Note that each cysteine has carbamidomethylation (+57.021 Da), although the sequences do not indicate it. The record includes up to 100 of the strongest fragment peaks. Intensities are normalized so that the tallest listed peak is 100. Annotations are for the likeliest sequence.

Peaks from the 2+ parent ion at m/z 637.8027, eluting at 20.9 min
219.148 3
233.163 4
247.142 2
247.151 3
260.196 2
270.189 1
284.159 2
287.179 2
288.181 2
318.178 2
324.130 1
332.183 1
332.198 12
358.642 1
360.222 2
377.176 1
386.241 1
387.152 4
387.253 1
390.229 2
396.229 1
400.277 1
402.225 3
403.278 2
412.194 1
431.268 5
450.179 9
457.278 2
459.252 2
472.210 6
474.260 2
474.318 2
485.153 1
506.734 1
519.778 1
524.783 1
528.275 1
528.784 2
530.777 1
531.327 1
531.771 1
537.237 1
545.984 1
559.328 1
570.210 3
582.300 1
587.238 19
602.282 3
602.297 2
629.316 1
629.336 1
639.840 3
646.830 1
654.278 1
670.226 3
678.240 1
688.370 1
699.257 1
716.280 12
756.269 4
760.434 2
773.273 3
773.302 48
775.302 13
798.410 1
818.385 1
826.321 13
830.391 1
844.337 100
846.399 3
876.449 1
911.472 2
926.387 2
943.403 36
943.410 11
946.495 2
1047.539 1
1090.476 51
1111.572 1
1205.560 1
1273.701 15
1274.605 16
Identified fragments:
mz,ion
450.179,y3 +CDR
587.238,y4 +H
716.280,y5 +E
358.642,y5++
773.302,y6 +G
387.152,y6++
844.337,y7 +A
943.403,y8 +V
472.210,y8++
1090.476,y9 +F
602.282,y10++ +L
332.198,b3 +ALF
431.268,b4 +V
559.328,b6 +AG
688.370,b7 +E
570.210,y4-NH3
699.257,y5-NH3
756.269,y6-NH3
826.321,y7-H2O
926.387,y8-NH3
537.237,y9-NH3++
531.327,a6
1274.605,parent
324.130,int(GEH)
Proposed peptide: ALFVAGEHCDR - 0.99
Elemental formula: C54H83N17O17S; Explained intensity: 73%; Bonds covered: 8 of 10; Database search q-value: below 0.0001; Precursor neutral mass: 1273.591 Da

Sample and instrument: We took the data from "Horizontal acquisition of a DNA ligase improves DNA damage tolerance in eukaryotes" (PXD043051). Source organism: Adineta vaga. The peptides result from digestion with trypsin. For these measurements the instrument was timsTOF Pro.